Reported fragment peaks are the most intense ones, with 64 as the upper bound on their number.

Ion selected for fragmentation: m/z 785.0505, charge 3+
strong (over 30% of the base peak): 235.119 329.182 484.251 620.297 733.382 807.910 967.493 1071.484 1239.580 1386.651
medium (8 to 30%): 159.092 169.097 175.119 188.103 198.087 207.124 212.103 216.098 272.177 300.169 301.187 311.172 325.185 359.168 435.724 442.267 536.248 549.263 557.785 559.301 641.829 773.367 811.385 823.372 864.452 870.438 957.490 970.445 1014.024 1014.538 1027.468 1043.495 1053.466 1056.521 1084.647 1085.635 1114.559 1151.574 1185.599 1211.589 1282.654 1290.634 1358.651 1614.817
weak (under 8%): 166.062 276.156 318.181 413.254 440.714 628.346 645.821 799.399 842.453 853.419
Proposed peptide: SDRPYFGFTPAFPHLAMGWR
Certainty: 99%
Calculated monoisotopic mass: 2352.1262 Da; Precursor error: +1.5 ppm; Matched intensity: 56%; Bond coverage: 12 of 19; Source protein: Sulfide-quinone reductase (sqr, O67931); Protein's organism: Aquifex aeolicus; Termini: one end was not made by the enzyme; Order not fixed by the main ion series: S1-R3, P4-G7, M17-W19
Fragment matches:
* 967.493 = y8
* 733.382 = y6
* 620.297 = y5
* 484.251 = y8++
* 1071.484 = b9
* 1386.651 = b12
* 235.119 = int PH
* 1239.580 = b11
* 435.724 = y7++
* 870.438 = y7
* 1282.654 = y11
* 1358.651 = a12
* 970.445 = b8
* 169.097 = int PA
* 823.372 = b7
* 641.829 = y11++
* 1114.559 = y9
* 549.263 = y4
* 1043.495 = a9
* 1211.589 = a11
* 536.248 = b9++
* 175.119 = y1
* 159.092 = W immonium
* 207.124 = int PH-CO
* 557.785 = y9++
* 1185.599 = y10
* 359.168 = b3
* 853.419 = y7-NH3

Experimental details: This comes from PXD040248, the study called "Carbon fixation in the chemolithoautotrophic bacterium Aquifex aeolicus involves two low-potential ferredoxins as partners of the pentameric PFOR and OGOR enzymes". Sample origin: Aquifex aeolicus. The sample: strain: VF5; material: cells; medium: SME mineral medium with thiosulfate under H2/CO2; time: late exponential phase; extract: total protein extract (5% SDS), S-Trap digestion. The digest was prepared with trypsin. Instrument: Q Exactive, HCD.